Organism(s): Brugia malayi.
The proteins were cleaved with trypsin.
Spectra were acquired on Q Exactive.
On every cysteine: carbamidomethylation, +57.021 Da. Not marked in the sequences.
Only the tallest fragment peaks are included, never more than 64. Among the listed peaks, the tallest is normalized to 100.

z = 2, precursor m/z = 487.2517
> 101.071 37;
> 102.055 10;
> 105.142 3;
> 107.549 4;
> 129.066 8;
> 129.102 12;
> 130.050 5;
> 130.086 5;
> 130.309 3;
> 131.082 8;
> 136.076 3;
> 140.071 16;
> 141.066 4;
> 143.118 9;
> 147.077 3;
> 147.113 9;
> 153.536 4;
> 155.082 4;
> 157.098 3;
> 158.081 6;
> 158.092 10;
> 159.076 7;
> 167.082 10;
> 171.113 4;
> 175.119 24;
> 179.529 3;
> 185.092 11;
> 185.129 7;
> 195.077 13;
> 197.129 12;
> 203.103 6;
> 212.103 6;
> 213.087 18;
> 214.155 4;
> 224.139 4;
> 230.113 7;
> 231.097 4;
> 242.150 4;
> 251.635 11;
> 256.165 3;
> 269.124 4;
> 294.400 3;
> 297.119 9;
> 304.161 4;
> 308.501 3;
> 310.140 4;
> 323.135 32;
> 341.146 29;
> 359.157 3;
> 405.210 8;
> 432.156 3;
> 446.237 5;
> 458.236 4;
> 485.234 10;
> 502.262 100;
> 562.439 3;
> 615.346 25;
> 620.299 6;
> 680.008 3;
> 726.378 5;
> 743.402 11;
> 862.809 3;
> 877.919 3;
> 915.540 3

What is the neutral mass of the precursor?
The expression (m/z − 1.00728) × 2 evaluates to 972.489 Da.

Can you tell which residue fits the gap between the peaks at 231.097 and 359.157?
Taking the difference yields 128.060, in agreement with glutamine (Q), residue mass 128.059.

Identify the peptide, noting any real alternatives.
1) ETQLPTER 0.99

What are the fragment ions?
175.119 (y1+), 304.161 (y2+), 405.210 (y3+), 502.262 (y4+), 251.635 (y4++), 615.346 (y5+), 743.402 (y6+), 231.097 (b2+), 359.157 (b3+), 158.092 (y1-NH3+), 485.234 (y4-NH3+), 726.378 (y6-NH3+), 213.087 (b2-H2O+), 341.146 (b3-H2O+), 102.055 (a1+), 203.103 (a2+), 212.103 (int TQ-H2O), 214.155 (int QL-CO), 230.113 (int TQ), 242.150 (int QL), 101.071 (immonium Q)

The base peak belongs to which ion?
The ion at m/z 502.262 is y4+, corresponding to the last 4 residues (PTER), charge 1+.

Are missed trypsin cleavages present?
The peptide contains none.

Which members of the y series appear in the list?
y1, y2, y3, y4, y5 and y6.